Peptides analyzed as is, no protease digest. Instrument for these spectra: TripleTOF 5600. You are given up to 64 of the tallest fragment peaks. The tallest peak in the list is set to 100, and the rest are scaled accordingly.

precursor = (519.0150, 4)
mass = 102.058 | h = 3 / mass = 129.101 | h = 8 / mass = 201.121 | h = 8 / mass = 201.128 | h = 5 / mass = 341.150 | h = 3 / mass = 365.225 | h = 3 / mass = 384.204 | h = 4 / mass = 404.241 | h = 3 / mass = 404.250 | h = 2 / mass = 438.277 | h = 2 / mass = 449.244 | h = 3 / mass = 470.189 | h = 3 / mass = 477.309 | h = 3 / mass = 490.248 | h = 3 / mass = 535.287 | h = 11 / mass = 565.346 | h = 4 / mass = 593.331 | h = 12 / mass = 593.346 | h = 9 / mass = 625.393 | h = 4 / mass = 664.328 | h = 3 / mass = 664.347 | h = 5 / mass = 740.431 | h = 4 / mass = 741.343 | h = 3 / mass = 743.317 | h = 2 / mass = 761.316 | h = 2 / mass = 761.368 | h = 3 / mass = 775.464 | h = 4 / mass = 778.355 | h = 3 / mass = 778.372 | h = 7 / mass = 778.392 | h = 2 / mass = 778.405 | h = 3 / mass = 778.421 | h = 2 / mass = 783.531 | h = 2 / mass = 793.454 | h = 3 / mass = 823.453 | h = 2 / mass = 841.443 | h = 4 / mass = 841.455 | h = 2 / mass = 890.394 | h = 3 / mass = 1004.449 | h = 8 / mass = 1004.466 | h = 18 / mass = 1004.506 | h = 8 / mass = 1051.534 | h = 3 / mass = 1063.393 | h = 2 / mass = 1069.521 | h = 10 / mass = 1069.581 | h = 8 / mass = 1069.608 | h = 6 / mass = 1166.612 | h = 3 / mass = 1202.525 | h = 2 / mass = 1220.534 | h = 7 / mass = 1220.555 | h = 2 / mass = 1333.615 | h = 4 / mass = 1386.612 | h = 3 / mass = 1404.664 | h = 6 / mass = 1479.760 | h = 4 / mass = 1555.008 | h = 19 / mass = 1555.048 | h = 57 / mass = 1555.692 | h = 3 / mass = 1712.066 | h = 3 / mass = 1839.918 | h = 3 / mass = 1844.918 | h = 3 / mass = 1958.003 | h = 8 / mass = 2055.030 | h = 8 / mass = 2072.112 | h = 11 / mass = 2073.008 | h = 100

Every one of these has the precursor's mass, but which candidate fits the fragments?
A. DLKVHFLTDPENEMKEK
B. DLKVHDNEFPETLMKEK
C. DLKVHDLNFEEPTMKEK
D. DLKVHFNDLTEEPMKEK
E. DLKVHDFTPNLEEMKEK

Result: A, DLKVHFLTDPENEMKEK. Matched b and y ions by option: 13 for A, 5 for B, 5 for C, 9 for D and 6 for E.

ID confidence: high
Fragment annotation: y3 = 404.250; y4 = 535.287; y5 = 664.328; y6 = 778.372; y8 = 1004.466; y10 = 1220.555; y11 = 1333.615; y15 = 1844.918; y16 = 1958.003; b5 = 593.346; b6 = 740.431; b9 = 1069.581; b10 = 1166.612; y1-H2O = 129.101; y6-NH3 = 761.368; y7-NH3 = 890.394; y10-H2O = 1202.525; b4-H2O = 438.277; b9-H2O = 1051.534; a2 = 201.121; a5 = 565.346; prec = 2073.008; int(PEN) = 341.150; int(KVH) = 365.225; int(VHF) = 384.204; int(PENE) = 470.189; imm E = 102.058